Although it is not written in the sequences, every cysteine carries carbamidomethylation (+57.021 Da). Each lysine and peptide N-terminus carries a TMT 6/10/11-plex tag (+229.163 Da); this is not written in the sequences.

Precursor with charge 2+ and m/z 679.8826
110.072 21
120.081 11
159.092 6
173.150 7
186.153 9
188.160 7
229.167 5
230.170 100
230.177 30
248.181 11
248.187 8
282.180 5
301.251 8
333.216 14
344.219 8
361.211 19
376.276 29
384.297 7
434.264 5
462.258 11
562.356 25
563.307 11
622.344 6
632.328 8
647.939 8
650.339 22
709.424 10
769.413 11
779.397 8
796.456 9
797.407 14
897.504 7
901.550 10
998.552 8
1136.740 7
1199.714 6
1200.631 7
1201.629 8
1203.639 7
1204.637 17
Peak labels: 120.081 = F immonium; 159.092 = W immonium; 230.170 = tag ion; 333.216 = a1; 361.211 = b1; 376.276 = y1; 434.264 = a2; 462.258 = b2; 562.356 = y2; 563.307 = b3; 622.344 = a4; 632.328 = b4-H2O; 650.339 = b4; 709.424 = y3; 769.413 = a5; 779.397 = b5-H2O; 796.456 = y4; 797.407 = b5; 897.504 = y5; 998.552 = y6
Sequence: MTTSFWK (0.99)
Precursor mass error: +2.7 ppm
Backbone bonds with an ion: 6 of 6
Residues the ladder does not order: none

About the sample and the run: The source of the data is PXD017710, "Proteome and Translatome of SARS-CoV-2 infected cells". The sample was sourced from Homo sapiens. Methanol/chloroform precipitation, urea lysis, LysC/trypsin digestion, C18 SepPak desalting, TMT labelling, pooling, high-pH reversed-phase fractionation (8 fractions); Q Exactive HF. enzyme=trypsin. Fragmentation by HCD; spectra measured on Q Exactive HF.